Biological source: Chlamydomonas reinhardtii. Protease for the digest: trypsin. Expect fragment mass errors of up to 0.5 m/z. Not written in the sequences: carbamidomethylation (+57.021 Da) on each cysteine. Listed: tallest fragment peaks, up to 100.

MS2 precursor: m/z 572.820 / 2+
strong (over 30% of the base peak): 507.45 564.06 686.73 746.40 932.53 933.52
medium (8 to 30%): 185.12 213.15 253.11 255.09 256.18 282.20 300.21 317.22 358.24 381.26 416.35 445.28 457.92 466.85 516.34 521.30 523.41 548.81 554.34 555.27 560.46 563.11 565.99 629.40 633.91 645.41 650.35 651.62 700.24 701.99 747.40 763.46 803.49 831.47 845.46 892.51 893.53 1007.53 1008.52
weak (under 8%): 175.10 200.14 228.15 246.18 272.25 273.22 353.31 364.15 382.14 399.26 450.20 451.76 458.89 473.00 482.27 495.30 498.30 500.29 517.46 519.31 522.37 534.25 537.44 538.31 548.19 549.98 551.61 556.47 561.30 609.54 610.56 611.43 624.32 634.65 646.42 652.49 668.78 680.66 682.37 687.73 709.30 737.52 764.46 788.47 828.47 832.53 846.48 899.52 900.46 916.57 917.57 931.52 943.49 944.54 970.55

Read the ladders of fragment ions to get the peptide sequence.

The precursor appears at m/z 572.820 with charge 2+; its neutral mass is 1143.625 Da.

y series, read from the C-terminus, beginning at water plus a proton (19.018):
y1 175.10: +156.08 = R
y2 246.18: +71.08 = A
y3 317.22: +71.04 = A
y4 445.28: +128.06 = K/Q
y5 516.34: +71.06 = A
y6 645.41: +129.07 = E
y7 746.40: +100.99 = T
y8 845.46: +99.06 = V
y9 932.53: +87.07 = S
From the last y ion up to MH+: 212.10 = a gap consistent with D + P, or L/I + V

The b series goes from the N-terminus, and its starting value is a proton (1.007):
b2 213.15: +212.14 = a gap consistent with D + P, or L/I + V
b3 300.21: +87.06 = S
b4 399.26: +99.05 = V
b5 500.29: +101.03 = T
b6 629.40: +129.11 = E
b 899.52: +270.12 = a gap consistent with N + R
b 970.55: +71.03 = A
The whole peptide (MH+ - H2O) lies 156.07 above the last b ion, matching R

Combined: <212.14>SVTEA(K/Q)AAR. These steps give only the mass of each gap.

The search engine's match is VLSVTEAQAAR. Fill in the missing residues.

Gap 212.14 -> VL (212.152)
Calculated mass 1143.625 Da; observed 1143.625 Da.

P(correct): 0.99
Fragment ions:
precursor-H2O²⁺	564.06
y9	932.53
y7	746.40
y9 M+1	933.52
y5	516.34
y6	645.41
y7 M+1	747.40
b2	213.15
y9²⁺	466.85
b4-H2O	381.26
y4	445.28
y8	845.46
y3	317.22
a2	185.12
b3	300.21
b3-H2O	282.20
y10²⁺	523.41
b6	629.40
y5 M+1	517.46
y6 M+1	646.42
b10	970.55
y5-H2O	498.30
y2	246.18
b4	399.26
b5-H2O	482.27
y1	175.10
b7-H2O	682.37
b5	500.29
a3	272.25
y8 M+1	846.48
b9	899.52
y2-H2O	228.15